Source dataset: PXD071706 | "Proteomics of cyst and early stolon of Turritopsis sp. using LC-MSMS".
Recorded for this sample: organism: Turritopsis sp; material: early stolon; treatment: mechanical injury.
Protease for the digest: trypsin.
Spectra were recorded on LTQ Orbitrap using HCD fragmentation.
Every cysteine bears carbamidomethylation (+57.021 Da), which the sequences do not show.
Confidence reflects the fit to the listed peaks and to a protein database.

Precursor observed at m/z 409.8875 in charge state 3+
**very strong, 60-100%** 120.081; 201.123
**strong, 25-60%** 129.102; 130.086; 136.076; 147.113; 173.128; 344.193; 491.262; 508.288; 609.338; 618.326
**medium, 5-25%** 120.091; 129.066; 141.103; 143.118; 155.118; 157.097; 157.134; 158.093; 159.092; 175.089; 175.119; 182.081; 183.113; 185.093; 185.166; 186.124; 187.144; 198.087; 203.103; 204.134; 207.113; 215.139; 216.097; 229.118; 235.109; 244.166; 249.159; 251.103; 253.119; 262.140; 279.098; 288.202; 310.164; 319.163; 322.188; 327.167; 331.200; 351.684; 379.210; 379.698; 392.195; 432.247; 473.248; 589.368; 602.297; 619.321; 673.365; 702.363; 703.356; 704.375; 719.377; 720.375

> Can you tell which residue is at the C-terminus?
Arginine [R].

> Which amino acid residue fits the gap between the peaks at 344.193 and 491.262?
Delta = 147.069; match: phenylalanine (F) (residue mass 147.068).

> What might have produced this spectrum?
KGSAFQTVSFR
P(correct): 0.99
Close rivals: none found

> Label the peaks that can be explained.
| m/z | ion |
|---|---|
| 175.119 | y1 |
| 322.188 | y2 |
| 508.288 | y4 |
| 609.338 | y5 |
| 186.124 | b2 |
| 344.193 | b4 |
| 491.262 | b5 |
| 619.321 | b6 |
| 310.164 | b6^2+ |
| 720.375 | b7 |
| 158.093 | y1-NH3 |
| 392.195 | y3-NH3 |
| 327.167 | b4-NH3 |
| 473.248 | b5-H2O |
| 602.297 | b6-NH3 |
| 702.363 | b7-H2O |
| 351.684 | b7-H2O^2+ |
| 198.087 | GSA-H2O internal |
| 216.097 | GSA internal |
| 120.081 | F immonium |

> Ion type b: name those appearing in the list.
b2, b4, b5, b6 and b7.